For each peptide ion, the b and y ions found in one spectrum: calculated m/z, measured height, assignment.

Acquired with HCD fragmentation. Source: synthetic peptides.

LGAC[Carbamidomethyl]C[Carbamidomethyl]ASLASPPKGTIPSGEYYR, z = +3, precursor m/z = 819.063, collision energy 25
- 171.1128 (26) <b(2)>
- 175.1190 (6) <y(1)>
- 242.1499 (16) <b(3)>
- 402.1806 (15) <b(4)>
- 436.2009 (23) <y(7)²⁺>
- 562.2112 (8) <b(5)>
- 633.2484 (8) <b(6)>
- 685.8314 (4) <b(14)²⁺>
- 720.2803 (7) <b(7)>
- 732.8777 (100) <y(13)²⁺>
- 736.3552 (9) <b(15)²⁺>
- 774.3417 (4) <y(6)>
- 776.3937 (52) <y(14)²⁺>
- 792.8973 (13) <b(16)²⁺>
- 811.9123 (35) <y(15)²⁺>
- 833.3644 (8) <b(8)>
- 868.4543 (21) <y(16)²⁺>
- 871.3945 (78) <y(7)>
- 911.9703 (46) <y(17)²⁺>
- 947.4889 (37) <y(18)²⁺>
- 984.4785 (7) <y(8)>
- 991.4336 (11) <b(10)>
- 1027.5043 (60) <y(19)²⁺>
- 1107.5195 (26) <y(20)²⁺>
- 1142.5476 (10) <y(10)>
- 1143.0381 (11) <y(21)²⁺>
- 1171.5488 (29) <y(22)²⁺>

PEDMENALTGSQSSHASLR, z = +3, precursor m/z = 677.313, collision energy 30
- 175.1190 (52) <y(1)>
- 227.1026 (84) <b(2)>
- 288.2030 (9) <y(2)>
- 292.1692 (9) <y(5)²⁺>
- 335.6852 (7) <y(6)²⁺>
- 342.1296 (100) <b(3)>
- 375.2350 (28) <y(3)>
- 379.2012 (11) <y(7)²⁺>
- 443.2305 (9) <y(8)²⁺>
- 446.2722 (38) <y(4)>
- 473.1701 (20) <b(4)>
- 486.7465 (17) <y(9)²⁺>
- 515.2573 (51) <y(10)²⁺>
- 565.7811 (73) <y(11)²⁺>
- 583.3311 (29) <y(5)>
- 602.2126 (30) <b(5)>
- 622.3231 (61) <y(12)²⁺>
- 657.8417 (40) <y(13)²⁺>
- 670.3631 (29) <y(6)>
- 714.8631 (39) <y(14)²⁺>
- 716.2556 (25) <b(6)>
- 757.3951 (80) <y(7)>
- 779.3844 (40) <y(15)²⁺>
- 787.2927 (53) <b(7)>
- 844.9047 (29) <y(16)²⁺>
- 885.4537 (31) <y(8)>
- 900.3768 (14) <b(8)>
- 902.4182 (57) <y(17)²⁺>
- 966.9395 (27) <y(18)²⁺>
- 972.4857 (24) <y(9)>
- 1029.5072 (74) <y(10)>
- 1130.5549 (85) <y(11)>
- 1243.6389 (23) <y(12)>

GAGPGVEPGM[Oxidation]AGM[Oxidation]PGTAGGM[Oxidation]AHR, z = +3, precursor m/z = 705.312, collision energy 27
- 129.0659 (5) <b(2)>
- 175.1190 (10) <y(1)>
- 186.0873 (7) <b(3)>
- 283.1401 (6) <b(4)>
- 312.1779 (6) <y(2)>
- 322.6503 (3) <y(6)²⁺>
- 340.1616 (9) <b(5)>
- 358.1689 (9) <y(7)²⁺>
- 408.6927 (3) <y(8)²⁺>
- 437.2034 (2) <y(9)²⁺>
- 439.2299 (41) <b(6)>
- 485.7298 (72) <y(10)²⁺>
- 530.2504 (3) <y(4)>
- 568.2725 (31) <b(7)>
- 587.2719 (5) <y(5)>
- 623.2768 (9) <y(13)²⁺>
- 644.2933 (50) <y(6)>
- 715.3304 (23) <y(7)>
- 722.3468 (4) <b(9)>
- 725.3052 (4) <y(15)²⁺>
- 773.8316 (100) <y(16)²⁺>
- 816.3781 (12) <y(8)>
- 838.3529 (34) <y(17)²⁺>
- 869.3822 (10) <b(10)>
- 873.3995 (16) <y(9)>
- 887.8871 (6) <y(18)²⁺>
- 916.3978 (6) <y(19)²⁺>
- 970.4523 (45) <y(10)>
- 993.4349 (8) <y(21)²⁺>
- 997.4407 (9) <b(12)>
- 1144.4762 (13) <b(13)>

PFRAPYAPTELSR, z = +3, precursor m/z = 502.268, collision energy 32
- 175.1190 (11) <y(1)>
- 201.1184 (2) <b(3)²⁺>
- 236.6370 (6) <b(4)²⁺>
- 245.1284 (4) <b(2)>
- 262.1510 (6) <y(2)>
- 285.1634 (15) <b(5)²⁺>
- 303.1663 (1) <y(5)²⁺>
- 351.6927 (76) <y(6)²⁺>
- 366.6950 (25) <b(6)²⁺>
- 375.2350 (17) <y(3)>
- 387.2112 (3) <y(7)²⁺>
- 401.2296 (8) <b(3)>
- 402.2136 (15) <b(7)²⁺>
- 450.7400 (4) <b(8)²⁺>
- 472.2667 (15) <b(4)>
- 501.2638 (1) <b(9)²⁺>
- 504.2776 (36) <y(4)>
- 565.7851 (1) <b(10)²⁺>
- 569.3195 (2) <b(5)>
- 605.3253 (65) <y(5)>
- 622.3271 (1) <b(11)²⁺>
- 630.8384 (4) <y(11)²⁺>
- 702.3781 (100) <y(6)>
- 704.3726 (31) <y(12)²⁺>
- 732.3828 (42) <b(6)>
- 773.4152 (10) <y(7)>
- 803.4199 (54) <b(7)>
- 936.4785 (2) <y(8)>
- 1001.5203 (1) <b(9)>
- 1033.5312 (1) <y(9)>

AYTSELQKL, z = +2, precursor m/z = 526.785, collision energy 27
- 132.1019 (4) <y(1)>
- 235.1077 (34) <b(2)>
- 260.1969 (20) <y(2)>
- 336.1554 (11) <b(3)>
- 359.2107 (1) <y(6)²⁺>
- 388.2554 (7) <y(3)>
- 409.7346 (7) <y(7)²⁺>
- 461.2375 (3) <b(8)²⁺>
- 491.2662 (5) <y(8)²⁺>
- 501.3395 (9) <y(4)>
- 552.2300 (2) <b(5)>
- 630.3821 (10) <y(5)>
- 665.3141 (2) <b(6)>
- 717.4141 (33) <y(6)>
- 793.3727 (3) <b(7)>
- 818.4618 (100) <y(7)>
- 921.4677 (2) <b(8)>
- 981.5251 (4) <y(8)>

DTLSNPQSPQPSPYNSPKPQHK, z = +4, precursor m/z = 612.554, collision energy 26
- 147.1128 (2) <y(1)>
- 217.0819 (11) <b(2)>
- 330.1660 (4) <b(3)>
- 417.1980 (4) <b(4)>
- 460.5737 (8) <y(12)³⁺>
- 509.2831 (3) <y(4)>
- 531.2409 (5) <b(5)>
- 535.6108 (23) <y(14)³⁺>
- 564.6215 (7) <y(15)³⁺>
- 598.3146 (24) <y(10)²⁺>
- 628.2937 (4) <b(6)>
- 639.6586 (34) <y(17)³⁺>
- 641.8306 (6) <y(11)²⁺>
- 677.6729 (3) <y(18)³⁺>
- 690.3569 (100) <y(12)²⁺>
- 744.3783 (2) <y(20)³⁺>
- 754.3862 (3) <y(13)²⁺>
- 756.3522 (3) <b(7)>
- 802.9126 (39) <y(14)²⁺>
- 821.4628 (2) <y(7)>
- 843.3843 (8) <b(8)>
- 846.4286 (17) <y(15)²⁺>
- 958.9843 (2) <y(17)²⁺>
- 1068.4956 (2) <b(10)>
- 1195.6218 (1) <y(10)>
- 1379.7067 (2) <y(12)>

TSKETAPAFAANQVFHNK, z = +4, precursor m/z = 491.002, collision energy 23
- 189.0870 (2) <b(2)>
- 261.1557 (4) <y(2)>
- 273.1452 (1) <y(4)²⁺>
- 274.1397 (2) <b(5)²⁺>
- 309.6583 (10) <b(6)²⁺>
- 317.1819 (1) <b(3)>
- 358.1847 (10) <b(7)²⁺>
- 392.5367 (8) <y(10)³⁺>
- 393.7032 (6) <b(8)²⁺>
- 398.2146 (4) <y(3)>
- 443.7301 (4) <y(7)²⁺>
- 446.2245 (2) <b(4)>
- 448.5667 (100) <y(12)³⁺>
- 467.2375 (3) <b(9)²⁺>
- 472.2457 (2) <y(13)³⁺>
- 479.2487 (11) <y(8)²⁺>
- 502.7560 (2) <b(10)²⁺>
- 514.7672 (25) <y(9)²⁺>
- 538.2745 (1) <b(11)²⁺>
- 545.2831 (12) <y(4)>
- 547.2722 (7) <b(5)>
- 588.3015 (48) <y(10)²⁺>
- 591.6408 (2) <y(16)³⁺>
- 595.2960 (1) <b(12)²⁺>
- 618.3093 (41) <b(6)>
- 620.6515 (2) <y(17)³⁺>
- 623.8200 (28) <y(11)²⁺>
- 644.3515 (8) <y(5)>
- 672.3464 (63) <y(12)²⁺>
- 772.4100 (2) <y(6)>
- 786.3992 (10) <b(8)>
- 886.4530 (3) <y(7)>
- 957.4901 (2) <y(8)>
- 1028.5272 (2) <y(9)>

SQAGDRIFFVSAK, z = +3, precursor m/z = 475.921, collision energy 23
- 147.1128 (1) <y(1)>
- 216.0979 (18) <b(2)>
- 218.1499 (1) <y(2)>
- 287.1350 (3) <b(3)>
- 305.1819 (1) <y(3)>
- 308.1459 (1) <b(6)²⁺>
- 364.6879 (1) <b(7)²⁺>
- 404.2504 (1) <y(4)>
- 438.2221 (1) <b(8)²⁺>
- 484.2898 (1) <y(8)²⁺>
- 541.8033 (1) <y(9)²⁺>
- 551.3188 (2) <y(5)>
- 570.3140 (17) <y(10)²⁺>
- 605.8326 (100) <y(11)²⁺>
- 615.2845 (1) <b(6)>
- 669.8619 (2) <y(12)²⁺>
- 698.3872 (1) <y(6)>
- 728.3686 (1) <b(7)>
- 1022.5054 (1) <b(9)>

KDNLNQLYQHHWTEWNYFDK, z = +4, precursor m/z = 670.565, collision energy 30
- 147.1128 (44) <y(1)>
- 244.1292 (16) <b(2)>
- 262.1397 (49) <y(2)>
- 293.1532 (38) <b(5)²⁺>
- 357.1825 (25) <b(6)²⁺>
- 358.1721 (25) <b(3)>
- 409.2082 (60) <y(3)>
- 436.7005 (4) <y(6)²⁺>
- 471.2562 (32) <b(4)>
- 560.2744 (5) <b(13)³⁺>
- 572.2715 (47) <y(4)>
- 585.2991 (34) <b(5)>
- 665.3150 (17) <b(15)³⁺>
- 686.3144 (56) <y(5)>
- 696.3444 (84) <b(11)²⁺>
- 703.3293 (15) <b(16)³⁺>
- 713.3577 (75) <b(6)>
- 781.8442 (45) <y(11)²⁺>
- 789.3840 (5) <b(12)²⁺>
- 826.4418 (23) <b(7)>
- 845.8735 (10) <y(12)²⁺>
- 872.3937 (51) <y(6)>
- 904.4291 (26) <b(14)²⁺>
- 927.4052 (100) <y(13)²⁺>
- 983.9472 (47) <y(14)²⁺>
- 1001.4363 (30) <y(7)>
- 1054.4902 (16) <b(16)²⁺>
- 1102.4840 (35) <y(8)>
- 1254.6226 (6) <b(10)>
- 1288.5634 (28) <y(9)>
- 1425.6222 (19) <y(10)>